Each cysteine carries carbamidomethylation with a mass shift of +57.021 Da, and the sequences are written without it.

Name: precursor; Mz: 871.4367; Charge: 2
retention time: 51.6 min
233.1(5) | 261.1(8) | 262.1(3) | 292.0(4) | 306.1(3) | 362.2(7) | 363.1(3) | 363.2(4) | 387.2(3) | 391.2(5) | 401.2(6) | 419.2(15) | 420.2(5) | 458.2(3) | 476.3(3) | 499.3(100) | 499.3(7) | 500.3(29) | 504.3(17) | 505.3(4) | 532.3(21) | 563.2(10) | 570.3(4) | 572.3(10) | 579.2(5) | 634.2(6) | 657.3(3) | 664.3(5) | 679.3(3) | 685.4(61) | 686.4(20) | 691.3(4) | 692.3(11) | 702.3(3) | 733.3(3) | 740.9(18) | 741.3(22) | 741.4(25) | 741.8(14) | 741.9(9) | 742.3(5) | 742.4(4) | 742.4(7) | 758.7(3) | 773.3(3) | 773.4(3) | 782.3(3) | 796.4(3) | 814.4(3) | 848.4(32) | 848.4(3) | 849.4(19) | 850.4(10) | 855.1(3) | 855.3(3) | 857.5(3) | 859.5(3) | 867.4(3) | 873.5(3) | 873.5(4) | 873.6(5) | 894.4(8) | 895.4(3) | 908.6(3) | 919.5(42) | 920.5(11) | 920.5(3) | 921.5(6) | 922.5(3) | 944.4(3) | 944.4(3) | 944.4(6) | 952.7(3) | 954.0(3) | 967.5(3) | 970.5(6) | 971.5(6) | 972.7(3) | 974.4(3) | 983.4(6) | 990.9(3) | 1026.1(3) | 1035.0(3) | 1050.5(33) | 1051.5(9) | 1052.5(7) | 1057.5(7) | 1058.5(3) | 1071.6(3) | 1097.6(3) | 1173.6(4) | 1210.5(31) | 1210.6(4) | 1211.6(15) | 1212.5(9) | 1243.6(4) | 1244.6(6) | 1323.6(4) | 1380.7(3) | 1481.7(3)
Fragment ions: 499.3 -> y4, 685.4 -> y5 +W, 848.4 -> y6 +Y, 919.5 -> y7 +A, 1050.5 -> y8 +M, 1210.5 -> y9 +C, 1323.6 -> y10 +I, 1380.7 -> y11 +G, 1481.7 -> y12 +T, 741.4 -> y12 2+, 261.1 -> b2 +FI, 362.2 -> b3 +T, 419.2 -> b4 +G, 532.3 -> b5 +I, 692.3 -> b6 +C, 894.4 -> b8 +MA, 1057.5 -> b9 +Y, 1243.6 -> b10 +W, 401.2 -> b4-H2O, 233.1 -> a2, 391.2 -> a4, 504.3 -> a5, 664.3 -> a6, 420.2 -> b4 isotope, 686.4 -> y5 isotope, 895.4 -> b8 isotope, 920.5 -> y7 isotope, 1051.5 -> y8 isotope, 1058.5 -> b9 isotope
Assignment: FITGICMAYWPINR (99%)
Mods: only the fixed ones
Formula: C81H120N20O19S2
Error: +6.2 ppm
Cleavages seen: 9 of 13

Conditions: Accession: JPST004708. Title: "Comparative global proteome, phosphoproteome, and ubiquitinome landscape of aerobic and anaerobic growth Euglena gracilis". The sample was taken from Euglena gracilis. Experimental condition: strain: NIES-48; material: cells; treatment: anaerobic (sealed, dark, no shaking, 2 days); medium: nitrogen-free modified Cramer-Myers medium pH 3.5; extract: K-epsilon-GG ubiquitin remnant peptide enrichment; method: timsTOF HT, 60 min gradient, DDA. The digest was prepared with trypsin. MS2 resolution: low (0.5 m/z tolerance).